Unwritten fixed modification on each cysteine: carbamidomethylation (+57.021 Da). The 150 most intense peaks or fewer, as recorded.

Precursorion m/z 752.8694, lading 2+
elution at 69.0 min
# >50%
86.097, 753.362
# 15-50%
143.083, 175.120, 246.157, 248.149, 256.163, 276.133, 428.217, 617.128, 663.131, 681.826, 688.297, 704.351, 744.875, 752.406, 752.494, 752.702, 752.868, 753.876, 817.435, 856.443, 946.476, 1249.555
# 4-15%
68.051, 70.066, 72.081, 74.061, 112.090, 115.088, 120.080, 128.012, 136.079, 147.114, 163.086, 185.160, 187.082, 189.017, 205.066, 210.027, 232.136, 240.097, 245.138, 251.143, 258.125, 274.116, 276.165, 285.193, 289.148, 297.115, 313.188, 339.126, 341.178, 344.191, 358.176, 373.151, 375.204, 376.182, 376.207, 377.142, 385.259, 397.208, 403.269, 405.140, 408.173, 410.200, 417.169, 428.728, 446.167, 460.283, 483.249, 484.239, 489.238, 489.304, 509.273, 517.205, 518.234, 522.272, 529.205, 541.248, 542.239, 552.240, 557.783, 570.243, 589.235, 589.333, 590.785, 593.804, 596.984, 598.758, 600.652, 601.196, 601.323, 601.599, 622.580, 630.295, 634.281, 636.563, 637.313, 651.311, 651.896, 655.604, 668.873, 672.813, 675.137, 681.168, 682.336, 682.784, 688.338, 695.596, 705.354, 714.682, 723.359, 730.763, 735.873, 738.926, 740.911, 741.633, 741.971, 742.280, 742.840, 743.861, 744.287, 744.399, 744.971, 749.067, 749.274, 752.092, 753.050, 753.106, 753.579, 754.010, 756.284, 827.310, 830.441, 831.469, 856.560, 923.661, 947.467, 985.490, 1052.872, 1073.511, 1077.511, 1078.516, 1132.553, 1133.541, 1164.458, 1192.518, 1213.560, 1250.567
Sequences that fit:
#1 AALGDMELDETLAR 99%
Mods: none
Formula: C62H105N17O24S
Matched intensity: 30%
Cleavages seen: 11 of 13
From protein: Phosphoesterase (hflC, I3R0L7)
Residues the ladder does not order: T11-L12
Peak annotations: y1 = 175.120 | y2 = 246.157 | y4 = 460.283 | y5 = 589.333 | y6 = 704.351 | y7 = 817.435 | y8 = 946.476 | y9 = 1077.511 | y10 = 1192.518 | y11 = 1249.555 | y12++ = 681.826 | b2 = 143.083 | b3 = 256.163 | b4 = 313.188 | b5 = 428.217 | b7 = 688.297 | y12-H2O++ = 672.813 | b5-H2O = 410.200 | b6-H2O = 541.248 | p-H2O++ = 743.861 | p++ = 752.868 | imm T = 74.061 | imm L/I = 86.097 | y6 13C = 705.354 | y9 13C = 1078.516 | y11 13C = 1250.567

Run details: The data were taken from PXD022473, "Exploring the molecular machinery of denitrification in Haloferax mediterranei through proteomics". Sample source (organism): Haloferax mediterranei ATCC 33500. Experimental condition: strain: R-4 (ATCC 33500); material: membrane fraction (detergent micelles); genotype: wild type; treatment: anaerobic with 50 mM nitrate (denitrifying); time: 6 days anaerobic incubation; medium: 20% salt water with 0.5% yeast extract; extract: Triton X-100 solubilised membrane proteins; method: reversed-phase peptide LC, positive ESI QTOF, Auto MS/MS. Peptides were generated by digestion with trypsin. The peptide ions were fragmented by CID.